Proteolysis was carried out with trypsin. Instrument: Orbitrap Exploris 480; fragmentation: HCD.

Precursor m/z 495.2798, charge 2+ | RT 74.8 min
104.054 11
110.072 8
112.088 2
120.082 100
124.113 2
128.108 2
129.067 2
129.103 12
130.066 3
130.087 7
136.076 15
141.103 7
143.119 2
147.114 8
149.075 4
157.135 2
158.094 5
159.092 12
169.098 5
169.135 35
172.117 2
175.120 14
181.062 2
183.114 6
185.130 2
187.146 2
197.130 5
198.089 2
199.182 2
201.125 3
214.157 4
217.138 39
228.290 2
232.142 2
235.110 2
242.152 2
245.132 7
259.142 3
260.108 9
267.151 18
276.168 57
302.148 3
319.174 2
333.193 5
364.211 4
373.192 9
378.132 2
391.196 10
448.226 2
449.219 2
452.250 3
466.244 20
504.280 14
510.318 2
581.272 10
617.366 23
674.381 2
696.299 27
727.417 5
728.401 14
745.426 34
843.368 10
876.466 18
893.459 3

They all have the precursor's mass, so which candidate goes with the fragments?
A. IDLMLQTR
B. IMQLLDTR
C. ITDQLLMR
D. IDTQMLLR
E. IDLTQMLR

Choice B (IMQLLDTR). Matched b and y ions per candidate: 3 for A, 9 for B, 2 for C, 2 for D and 2 for E.

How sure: 99%
Peak annotations: 104.054 -> imm M; 112.088 -> imm R-NH3; 158.094 -> y1-NH3; 175.120 -> y1; 214.157 -> int QL-CO; 217.138 -> a2; 242.152 -> int QL; 245.132 -> b2; 259.142 -> y2-NH3; 260.108 -> int MQ; 276.168 -> y2; 364.211 -> y6-H2O 2+; 373.192 -> b3; 391.196 -> y3; 504.280 -> y4; 617.366 -> y5; 727.417 -> y6-H2O; 728.401 -> y6-NH3; 745.426 -> y6; 876.466 -> y7